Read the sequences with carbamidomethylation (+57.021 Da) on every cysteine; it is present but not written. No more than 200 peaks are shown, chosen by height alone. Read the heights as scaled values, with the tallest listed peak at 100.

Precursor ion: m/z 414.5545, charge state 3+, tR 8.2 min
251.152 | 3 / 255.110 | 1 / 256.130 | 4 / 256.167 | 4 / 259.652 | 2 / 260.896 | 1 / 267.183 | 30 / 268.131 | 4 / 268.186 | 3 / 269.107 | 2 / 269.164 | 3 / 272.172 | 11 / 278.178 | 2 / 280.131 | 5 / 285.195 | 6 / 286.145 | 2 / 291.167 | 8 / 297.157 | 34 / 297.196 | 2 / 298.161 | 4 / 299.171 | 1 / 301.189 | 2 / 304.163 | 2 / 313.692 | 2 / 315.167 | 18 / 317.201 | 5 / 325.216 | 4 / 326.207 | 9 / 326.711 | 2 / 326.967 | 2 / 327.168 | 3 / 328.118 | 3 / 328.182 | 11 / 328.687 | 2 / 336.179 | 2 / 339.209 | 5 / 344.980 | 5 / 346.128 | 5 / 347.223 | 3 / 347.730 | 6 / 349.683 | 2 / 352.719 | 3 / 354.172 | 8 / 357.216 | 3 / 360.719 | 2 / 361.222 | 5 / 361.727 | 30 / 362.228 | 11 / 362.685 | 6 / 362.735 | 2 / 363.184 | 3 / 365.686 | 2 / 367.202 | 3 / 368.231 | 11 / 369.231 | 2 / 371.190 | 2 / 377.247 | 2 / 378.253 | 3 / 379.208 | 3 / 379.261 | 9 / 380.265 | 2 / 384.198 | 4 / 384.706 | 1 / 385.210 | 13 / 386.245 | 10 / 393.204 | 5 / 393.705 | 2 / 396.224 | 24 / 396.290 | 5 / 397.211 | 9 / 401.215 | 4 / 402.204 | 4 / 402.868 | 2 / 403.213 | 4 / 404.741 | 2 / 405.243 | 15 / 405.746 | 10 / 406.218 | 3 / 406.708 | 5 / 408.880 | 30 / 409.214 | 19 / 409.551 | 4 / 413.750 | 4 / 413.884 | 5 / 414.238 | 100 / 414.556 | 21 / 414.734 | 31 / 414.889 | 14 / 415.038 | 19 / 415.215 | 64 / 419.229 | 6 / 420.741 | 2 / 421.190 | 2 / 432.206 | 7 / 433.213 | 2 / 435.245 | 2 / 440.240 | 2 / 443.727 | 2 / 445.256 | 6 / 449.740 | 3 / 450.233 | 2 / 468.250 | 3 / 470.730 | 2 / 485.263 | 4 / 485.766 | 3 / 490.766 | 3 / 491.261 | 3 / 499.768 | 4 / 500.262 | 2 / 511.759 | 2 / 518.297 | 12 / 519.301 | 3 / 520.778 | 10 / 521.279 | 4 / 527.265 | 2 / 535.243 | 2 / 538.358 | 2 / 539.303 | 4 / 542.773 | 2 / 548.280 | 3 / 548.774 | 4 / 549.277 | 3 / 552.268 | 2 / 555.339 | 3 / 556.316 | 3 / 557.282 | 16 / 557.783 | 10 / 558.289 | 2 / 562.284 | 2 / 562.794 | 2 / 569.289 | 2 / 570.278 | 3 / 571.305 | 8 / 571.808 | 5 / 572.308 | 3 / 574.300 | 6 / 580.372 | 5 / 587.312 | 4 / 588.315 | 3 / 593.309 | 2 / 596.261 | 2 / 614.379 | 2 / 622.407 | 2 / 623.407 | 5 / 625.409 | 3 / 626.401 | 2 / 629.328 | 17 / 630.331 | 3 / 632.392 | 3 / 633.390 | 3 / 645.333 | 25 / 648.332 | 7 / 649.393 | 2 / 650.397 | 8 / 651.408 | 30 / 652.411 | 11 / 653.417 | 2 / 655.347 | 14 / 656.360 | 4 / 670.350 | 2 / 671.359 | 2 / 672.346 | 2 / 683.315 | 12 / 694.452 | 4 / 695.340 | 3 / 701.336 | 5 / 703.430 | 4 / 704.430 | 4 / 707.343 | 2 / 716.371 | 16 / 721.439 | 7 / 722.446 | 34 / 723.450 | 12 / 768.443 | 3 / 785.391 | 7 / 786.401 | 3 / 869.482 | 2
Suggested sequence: KDETIHVQSGK
Estimated confidence: confident, 99%
Alternative assignments: none
Modifications: none
Formula: C52H88N16O19
Calculated mass: 1240.6412 Da
Intensity explained: 25%
Backbone bonds with an ion: 9 of 10
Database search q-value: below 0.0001
Interpreted peaks: y3+ at 291.167; y4+ at 419.229; y5+ at 518.297; y5++ at 259.652; y6+ at 655.347; y6++ at 328.182; y7+ at 768.443; y8+ at 869.482; y8++ at 435.245; y9++ at 499.768; y10++ at 557.282; b5+ at 587.312; b6++ at 362.685; b10++ at 548.280; y4-H2O+ at 401.215; y4-NH3+ at 402.204; y9-H2O++ at 490.766; y9-NH3++ at 491.261; y10-NH3++ at 548.774; b5-H2O+ at 569.289; b5-NH3+ at 570.278; b6-NH3+ at 707.343; b6-NH3++ at 354.172; b7-H2O++ at 403.213; precursor-NH3+++ at 408.880; precursor+++ at 414.556; int VQS-H2O at 297.157; int VQS at 315.167; int DET-H2O at 328.118; int DET at 346.128; int VQS-H2O isotope at 298.161; b6++ isotope at 363.184; precursor-NH3+++ isotope at 409.214; precursor-NH3+++ 2nd isotope at 409.551; precursor+++ isotope at 414.889; y5+ isotope at 519.301; y10-NH3++ isotope at 549.277; y10++ isotope at 557.783; y10++ 2nd isotope at 558.289

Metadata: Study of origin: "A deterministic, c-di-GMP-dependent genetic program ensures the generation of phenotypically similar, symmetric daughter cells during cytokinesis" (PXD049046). Material from Myxococcus xanthus was analysed. The study asks how the diguanylate cyclase DmxA is recruited to the cell division site in Myxococcus xanthus and how its cytokinesis-timed c-di-GMP burst yields phenotypically similar daughter cells. Proximity labelling with miniTurbo-tagged baits (DmxA, FtsK) versus an sfGFP-miniTurbo control was used in cephalexin-treated cells to find divisome partners. Conditions of this sample: material: cells; treatment: biotin 100 µM and cephalexin 35 µg/ml; time: 4 h; medium: 1% CTT liquid medium; extract: streptavidin enrichment of biotinylated proteins, on-bead tryptic digest. Digestion: trypsin. Setup: Orbitrap Exploris 480, HCD.